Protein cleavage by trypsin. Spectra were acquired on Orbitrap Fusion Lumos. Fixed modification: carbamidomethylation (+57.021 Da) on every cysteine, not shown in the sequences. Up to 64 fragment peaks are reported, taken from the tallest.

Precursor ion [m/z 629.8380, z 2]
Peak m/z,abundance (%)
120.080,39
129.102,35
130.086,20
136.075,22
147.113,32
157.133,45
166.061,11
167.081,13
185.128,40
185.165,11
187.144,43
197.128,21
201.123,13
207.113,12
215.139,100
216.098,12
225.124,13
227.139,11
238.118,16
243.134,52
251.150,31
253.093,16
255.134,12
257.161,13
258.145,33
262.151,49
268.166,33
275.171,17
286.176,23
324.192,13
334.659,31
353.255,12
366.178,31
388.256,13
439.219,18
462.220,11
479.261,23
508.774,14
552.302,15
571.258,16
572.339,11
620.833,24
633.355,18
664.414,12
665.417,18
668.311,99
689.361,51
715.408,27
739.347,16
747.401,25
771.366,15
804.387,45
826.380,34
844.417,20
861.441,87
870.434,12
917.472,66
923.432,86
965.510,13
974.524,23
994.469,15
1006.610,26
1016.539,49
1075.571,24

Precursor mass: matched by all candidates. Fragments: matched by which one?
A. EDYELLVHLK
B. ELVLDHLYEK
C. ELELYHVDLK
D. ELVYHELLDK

Option B. Matched b and y ions: 1 for A, 9 for B, 4 for C and 6 for D.

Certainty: 0.99
Fragment matches: 147.113 -> y1, 439.219 -> y3, 552.302 -> y4, 689.361 -> y5, 804.387 -> y6, 917.472 -> y7, 1016.539 -> y8, 508.774 -> y8²⁺, 243.134 -> b2, 129.102 -> y1-H2O, 130.086 -> y1-NH3, 258.145 -> y2-H2O, 225.124 -> b2-H2O, 324.192 -> b3-H2O, 965.510 -> b8-H2O, 215.139 -> a2, 620.833 -> parent-H2O²⁺, 366.178 -> internal LDH, 479.261 -> internal LDHL, 136.075 -> Y immonium